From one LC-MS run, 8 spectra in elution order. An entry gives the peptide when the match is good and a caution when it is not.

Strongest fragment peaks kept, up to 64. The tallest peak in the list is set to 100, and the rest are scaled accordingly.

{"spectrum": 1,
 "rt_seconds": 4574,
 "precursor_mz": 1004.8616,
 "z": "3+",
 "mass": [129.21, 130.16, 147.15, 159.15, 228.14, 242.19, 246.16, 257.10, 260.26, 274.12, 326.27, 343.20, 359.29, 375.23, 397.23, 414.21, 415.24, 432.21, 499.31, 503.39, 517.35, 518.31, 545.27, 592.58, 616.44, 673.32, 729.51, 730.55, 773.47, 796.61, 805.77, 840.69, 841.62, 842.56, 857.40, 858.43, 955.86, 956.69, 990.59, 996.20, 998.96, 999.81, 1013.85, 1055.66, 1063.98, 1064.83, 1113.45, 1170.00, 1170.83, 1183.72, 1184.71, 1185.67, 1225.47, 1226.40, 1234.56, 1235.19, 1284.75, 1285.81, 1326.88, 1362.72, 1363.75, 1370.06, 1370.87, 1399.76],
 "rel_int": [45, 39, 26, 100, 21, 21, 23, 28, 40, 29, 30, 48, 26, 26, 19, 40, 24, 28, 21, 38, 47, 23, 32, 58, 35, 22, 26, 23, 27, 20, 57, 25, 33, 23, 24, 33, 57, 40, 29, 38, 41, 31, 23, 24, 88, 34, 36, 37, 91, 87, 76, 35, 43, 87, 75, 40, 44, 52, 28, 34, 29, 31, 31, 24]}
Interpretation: WSSAIQNVTDTKAPIDTPTQQLIQDIK selected as M+1 (confidence 70%) / WSSAIQNVTDTKAPIDTPTQ[+0.9840]QLIQDIK (confidence 5%) / WSSAIQNVTDTKAPIDTPTQQ[+0.9840]LIQDIK (confidence 5%)
Source protein: Unconventional myosin-X (Myo10, F8VQB6)
Peak annotations, assuming the first: 147.15 [y1] | 260.26 [y2] | 375.23 [y3] | 503.39 [y4] | 616.44 [y5] | 729.51 [y6] | 857.40 [y7] | 1183.72 [y10] | 592.58 [y10++] | 1284.75 [y11] | 1399.76 [y12] | 805.77 [y14++] | 955.86 [y17++] | 1063.98 [y19++] | 1113.45 [y20++] | 1170.00 [y21++] | 1234.56 [y22++] | 1370.06 [y25++] | 274.12 [b2] | 432.21 [b4] | 545.27 [b5] | 673.32 [b6] | 129.21 [y1-H2O] | 242.19 [y2-H2O] | 796.61 [y14-H2O++] | 343.20 [b3-H2O] | 414.21 [b4-H2O] | 246.16 [a2] | 998.96 [parent-H2O+++] | 159.15 [imm W] | 1184.71 [y10 M+1]

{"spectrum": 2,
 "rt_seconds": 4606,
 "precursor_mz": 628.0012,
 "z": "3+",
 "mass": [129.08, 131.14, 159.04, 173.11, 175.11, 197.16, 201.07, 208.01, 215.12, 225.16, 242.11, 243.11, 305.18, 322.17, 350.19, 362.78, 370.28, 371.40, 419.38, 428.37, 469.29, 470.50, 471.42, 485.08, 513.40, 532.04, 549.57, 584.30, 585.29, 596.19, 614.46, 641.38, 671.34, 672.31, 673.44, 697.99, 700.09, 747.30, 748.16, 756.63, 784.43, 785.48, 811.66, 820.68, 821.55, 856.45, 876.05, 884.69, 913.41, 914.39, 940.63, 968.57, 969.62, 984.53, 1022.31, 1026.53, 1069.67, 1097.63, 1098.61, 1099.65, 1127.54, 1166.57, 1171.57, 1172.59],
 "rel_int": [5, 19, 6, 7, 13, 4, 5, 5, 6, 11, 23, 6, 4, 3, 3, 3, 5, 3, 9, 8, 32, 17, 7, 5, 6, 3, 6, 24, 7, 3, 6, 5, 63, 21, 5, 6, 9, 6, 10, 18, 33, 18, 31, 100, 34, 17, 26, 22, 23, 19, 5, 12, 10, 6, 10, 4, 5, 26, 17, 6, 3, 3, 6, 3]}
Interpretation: LQQIRDTLEISDFFR selected as M+1 (confidence 99%)
Elemental formula: C84H133N23O26 | Bonds covered: 13 of 14 | Source protein: Inositol-trisphosphate 3-kinase A (Itpka, Q8R071)
Peak annotations: 175.11 [y1] | 322.17 [y2] | 469.29 [y3] | 584.30 [y4] | 671.34 [y5] | 784.43 [y6] | 913.41 [y7] | 1026.53 [y8] | 1127.54 [y9] | 700.09 [y11++] | 756.63 [y12++] | 820.68 [y13++] | 884.69 [y14++] | 242.11 [b2] | 370.28 [b3] | 428.37 [b7++] | 968.57 [b8] | 1097.63 [b9] | 305.18 [y2-NH3] | 811.66 [y13-H2O++] | 225.16 [b2-NH3] | 419.38 [b7-H2O++] | 697.99 [b12-H2O++] | 585.29 [y4 M+1] | 672.31 [y5 M+1] | 785.48 [y6 M+1] | 969.62 [b8 M+1] | 1098.61 [b9 M+1]

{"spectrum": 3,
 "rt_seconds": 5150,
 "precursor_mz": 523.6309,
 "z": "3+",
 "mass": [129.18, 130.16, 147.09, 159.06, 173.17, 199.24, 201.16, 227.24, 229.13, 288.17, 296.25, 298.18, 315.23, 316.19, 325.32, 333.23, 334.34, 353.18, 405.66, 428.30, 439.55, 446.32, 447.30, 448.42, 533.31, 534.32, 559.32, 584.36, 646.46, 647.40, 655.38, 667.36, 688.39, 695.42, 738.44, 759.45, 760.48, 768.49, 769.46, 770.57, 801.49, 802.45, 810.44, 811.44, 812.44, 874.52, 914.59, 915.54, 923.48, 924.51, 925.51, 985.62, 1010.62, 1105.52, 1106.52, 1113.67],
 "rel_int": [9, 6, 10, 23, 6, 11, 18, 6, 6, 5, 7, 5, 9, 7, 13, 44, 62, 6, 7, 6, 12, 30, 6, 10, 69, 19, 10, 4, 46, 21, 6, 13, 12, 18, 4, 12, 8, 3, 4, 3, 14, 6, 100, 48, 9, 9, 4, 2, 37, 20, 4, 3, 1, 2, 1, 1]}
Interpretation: GTRLD[-18.0106]GLDLISIWK (confidence 80%)
Peak annotations: 147.09 [y1] | 333.23 [y2] | 446.32 [y3] | 533.31 [y4] | 646.46 [y5] | 759.45 [y6] | 874.52 [y7] | 315.23 [b3] | 695.42 [b7] | 810.44 [b8] | 405.66 [b8++] | 923.48 [b9] | 129.18 [y1-H2O] | 298.18 [b3-NH3] | 447.30 [y3 M+1] | 534.32 [y4 M+1] | 647.40 [y5 M+1] | 811.44 [b8 M+1] | 924.51 [b9 M+1]

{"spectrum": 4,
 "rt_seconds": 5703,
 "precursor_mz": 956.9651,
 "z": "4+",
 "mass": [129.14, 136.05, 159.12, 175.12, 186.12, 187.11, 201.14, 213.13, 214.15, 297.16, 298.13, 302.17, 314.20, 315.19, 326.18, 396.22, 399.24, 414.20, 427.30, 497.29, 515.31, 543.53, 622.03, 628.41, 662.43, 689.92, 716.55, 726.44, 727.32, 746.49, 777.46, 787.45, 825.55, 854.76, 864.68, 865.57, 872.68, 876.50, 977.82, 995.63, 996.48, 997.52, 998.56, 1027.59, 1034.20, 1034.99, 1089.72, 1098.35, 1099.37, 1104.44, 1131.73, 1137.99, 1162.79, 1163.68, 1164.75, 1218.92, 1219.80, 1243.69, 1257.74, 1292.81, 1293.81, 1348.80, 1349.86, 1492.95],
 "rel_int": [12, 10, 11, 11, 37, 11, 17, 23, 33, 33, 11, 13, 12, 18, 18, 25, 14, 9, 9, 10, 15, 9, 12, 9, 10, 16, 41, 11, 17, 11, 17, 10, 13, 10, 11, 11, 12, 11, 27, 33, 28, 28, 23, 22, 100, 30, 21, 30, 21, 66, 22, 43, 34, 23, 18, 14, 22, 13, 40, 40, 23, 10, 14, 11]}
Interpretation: NVTVTPDLPSCIFLEQPELFEESHTPHTDLQMR selected as M+1 (confidence 90%)
Elemental formula: C168H259N43O55S2 | Bonds covered: 12 of 32 | Source protein: Centrosome-associated protein ALMS1 (Alms1, Q8K4E0)
Peak annotations: 175.12 [y1] | 662.43 [y5] | 864.68 [y14++] | 1034.20 [y17++] | 689.92 [y17+++] | 1162.79 [y19++] | 1292.81 [y21++] | 1492.95 [y25++] | 995.63 [y25+++] | 1137.99 [y29+++] | 214.15 [b2] | 315.19 [b3] | 414.20 [b4] | 515.31 [b5] | 727.32 [b7] | 297.16 [b3-H2O] | 396.22 [b4-H2O] | 497.29 [b5-H2O] | 186.12 [a2] | 726.44 [y12++ or y18-H2O+++] | 1098.35 [y18++ or y9]

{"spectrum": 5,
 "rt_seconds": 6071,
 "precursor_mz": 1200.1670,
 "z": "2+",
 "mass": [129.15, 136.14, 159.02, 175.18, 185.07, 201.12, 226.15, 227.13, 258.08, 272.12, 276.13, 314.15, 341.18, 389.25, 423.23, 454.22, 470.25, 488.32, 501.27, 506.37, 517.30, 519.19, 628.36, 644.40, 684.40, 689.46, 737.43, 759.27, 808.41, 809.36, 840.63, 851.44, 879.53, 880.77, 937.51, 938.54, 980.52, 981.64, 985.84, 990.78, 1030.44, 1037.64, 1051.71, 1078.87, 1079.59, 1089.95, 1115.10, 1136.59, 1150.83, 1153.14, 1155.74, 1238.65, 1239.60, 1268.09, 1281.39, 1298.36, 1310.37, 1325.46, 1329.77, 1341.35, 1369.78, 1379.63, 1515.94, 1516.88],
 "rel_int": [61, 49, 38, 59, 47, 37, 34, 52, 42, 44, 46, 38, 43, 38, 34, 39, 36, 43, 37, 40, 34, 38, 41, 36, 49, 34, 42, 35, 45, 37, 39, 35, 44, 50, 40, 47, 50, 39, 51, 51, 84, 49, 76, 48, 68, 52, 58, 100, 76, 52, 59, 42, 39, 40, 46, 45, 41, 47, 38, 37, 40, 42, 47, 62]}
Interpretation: SAIFSITYPSQDVFLVIKLEK selected as M+1 (confidence 98%)
Elemental formula: C114H180N24O32 | Bonds covered: 9 of 20 | Source protein: Dedicator of cytokinesis protein 7 (Dock7, Q8R1A4)
Peak annotations: 276.13 [y2] | 389.25 [y3] | 517.30 [y4] | 1515.94 [y13] | 990.78 [y17++] | 159.02 [b2] | 272.12 [b3] | 506.37 [b5] | 980.52 [b9] | 129.15 [y1-H2O] | 488.32 [b5-H2O] | 136.14 [imm Y] | 981.64 [b9 M+1]

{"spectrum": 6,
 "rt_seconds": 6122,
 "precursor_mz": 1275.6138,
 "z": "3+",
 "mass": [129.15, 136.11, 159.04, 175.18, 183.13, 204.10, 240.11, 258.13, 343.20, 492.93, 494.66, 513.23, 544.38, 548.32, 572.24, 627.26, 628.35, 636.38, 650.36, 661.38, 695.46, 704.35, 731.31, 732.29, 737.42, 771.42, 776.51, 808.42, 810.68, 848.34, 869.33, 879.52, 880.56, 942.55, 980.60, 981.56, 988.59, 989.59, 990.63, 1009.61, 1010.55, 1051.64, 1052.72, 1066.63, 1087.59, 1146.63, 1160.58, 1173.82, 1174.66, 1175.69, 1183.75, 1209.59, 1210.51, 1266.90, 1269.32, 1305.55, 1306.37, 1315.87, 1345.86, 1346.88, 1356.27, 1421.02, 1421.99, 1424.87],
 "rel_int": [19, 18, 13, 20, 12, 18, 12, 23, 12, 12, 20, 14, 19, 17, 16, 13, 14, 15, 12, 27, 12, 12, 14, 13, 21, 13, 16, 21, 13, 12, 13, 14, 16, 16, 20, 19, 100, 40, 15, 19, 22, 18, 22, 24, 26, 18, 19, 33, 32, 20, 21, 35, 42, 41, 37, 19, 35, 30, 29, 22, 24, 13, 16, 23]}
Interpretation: SSTMNDLVQSMVLAGGQWTGSTENLEVPDDISTGKR selected as M+1 (confidence 85%)
Elemental formula: C159H259N45O60S2 | Bonds covered: 13 of 35
Peak annotations: 175.18 [y1] | 548.32 [y5] | 661.38 [y6] | 776.51 [y7] | 988.59 [y9] | 1087.59 [y10] | 544.38 [y10++] | 1173.82 [y22++] | 1209.59 [y23++] | 1315.87 [y25++] | 1424.87 [y27++] | 1183.75 [y33+++] | 636.38 [b6] | 848.34 [b8] | 258.13 [b3-H2O] | 731.31 [b7-H2O] | 1269.32 [parent-H2O+++] | 159.04 [imm W] | 989.59 [y9 M+1]

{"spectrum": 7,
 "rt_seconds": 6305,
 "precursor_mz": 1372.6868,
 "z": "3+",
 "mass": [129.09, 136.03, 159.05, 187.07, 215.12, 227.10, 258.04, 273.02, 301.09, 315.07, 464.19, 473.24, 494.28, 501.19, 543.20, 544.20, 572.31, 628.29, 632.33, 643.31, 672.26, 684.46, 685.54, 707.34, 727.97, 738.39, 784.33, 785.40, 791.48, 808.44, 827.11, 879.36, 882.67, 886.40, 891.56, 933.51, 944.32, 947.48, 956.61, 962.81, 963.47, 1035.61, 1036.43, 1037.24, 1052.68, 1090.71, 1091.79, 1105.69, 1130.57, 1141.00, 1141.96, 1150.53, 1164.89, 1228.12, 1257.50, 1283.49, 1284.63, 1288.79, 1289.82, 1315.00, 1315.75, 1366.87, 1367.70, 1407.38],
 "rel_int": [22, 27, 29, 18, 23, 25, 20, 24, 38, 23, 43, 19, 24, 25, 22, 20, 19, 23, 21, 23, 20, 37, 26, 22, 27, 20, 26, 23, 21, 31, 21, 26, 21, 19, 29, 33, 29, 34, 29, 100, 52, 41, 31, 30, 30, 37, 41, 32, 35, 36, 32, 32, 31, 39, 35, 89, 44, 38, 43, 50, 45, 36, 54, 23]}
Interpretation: NWYQGDNHNKPMNPLITGVFGATAGAASVFGNTPLDVIK selected as M+1 (confidence 80%)
Peak annotations: 684.46 [y6] | 956.61 [y9] | 1289.82 [y12] | 1315.75 [y27++] | 301.09 [b2] | 464.19 [b3] | 1257.50 [b10] | 1090.71 [b19++] | 1228.12 [b22++] | 129.09 [y1-H2O] | 632.33 [b5-NH3] | 136.03 [imm Y] | 159.05 [imm W]

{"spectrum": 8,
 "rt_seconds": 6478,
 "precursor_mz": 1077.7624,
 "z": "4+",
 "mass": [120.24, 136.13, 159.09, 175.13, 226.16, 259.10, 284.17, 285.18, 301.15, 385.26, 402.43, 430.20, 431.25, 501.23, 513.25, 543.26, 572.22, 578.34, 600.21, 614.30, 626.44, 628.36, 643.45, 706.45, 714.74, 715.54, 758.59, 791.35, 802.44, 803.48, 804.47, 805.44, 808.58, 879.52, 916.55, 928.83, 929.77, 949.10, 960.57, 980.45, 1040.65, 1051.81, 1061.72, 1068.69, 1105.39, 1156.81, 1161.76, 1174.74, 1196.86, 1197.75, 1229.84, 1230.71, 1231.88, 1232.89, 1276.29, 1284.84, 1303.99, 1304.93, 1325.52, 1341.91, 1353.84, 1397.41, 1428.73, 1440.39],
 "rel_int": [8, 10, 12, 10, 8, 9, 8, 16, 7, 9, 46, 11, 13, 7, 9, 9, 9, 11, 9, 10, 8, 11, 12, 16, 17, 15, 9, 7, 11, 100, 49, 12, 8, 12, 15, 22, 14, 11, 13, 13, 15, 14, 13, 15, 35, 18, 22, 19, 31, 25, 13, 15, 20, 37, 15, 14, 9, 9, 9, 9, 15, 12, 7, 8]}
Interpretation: FHSTYEELTGWLREAEEELAASGGQSPTGEQIPQFQQR selected as M+1 (confidence 20%) / FHSTYEELTGWLR[+0.9840]EAEEELAASGGQSPTGEQIPQFQQR (confidence 15%)
Peak annotations, assuming the first: 175.13 [y1] | 431.25 [y3] | 578.34 [y4] | 706.45 [y5] | 803.48 [y6] | 402.43 [y6++] | 916.55 [y7] | 1230.71 [y10] | 1428.73 [y12] | 758.59 [y13++] | 879.52 [y16++] | 1341.91 [y36+++] | 285.18 [b2] | 1196.86 [b20++] | 1440.39 [b26++] | 960.57 [b26+++] | 136.13 [imm Y] | 159.09 [imm W] | 804.47 [y6 M+1]

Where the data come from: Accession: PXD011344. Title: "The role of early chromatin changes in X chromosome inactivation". This sample is of Mus musculus origin. The study examines the order of chromatin and transcription changes during X chromosome loss of activity, induced by doxycycline-driven Xist expression in female mouse embryonic stem cells. To find HDAC3 interaction partners, anti-FLAG immunoprecipitations from endogenously 3xFLAG-tagged HDAC3 cells were compared with untagged parental cells by label-free mass spectrometry, in five replicates each. Sample conditions: strain: TX1072 female embryonic stem cell line or derived clone; material: embryonic stem cell nuclear extract; extract: anti-FLAG immunoprecipitation, on-bead digest. Proteolysis: trypsin. Instrument = Orbitrap Fusion; fragmentation = HCD. Fragment m/z values are accurate only to about 0.5.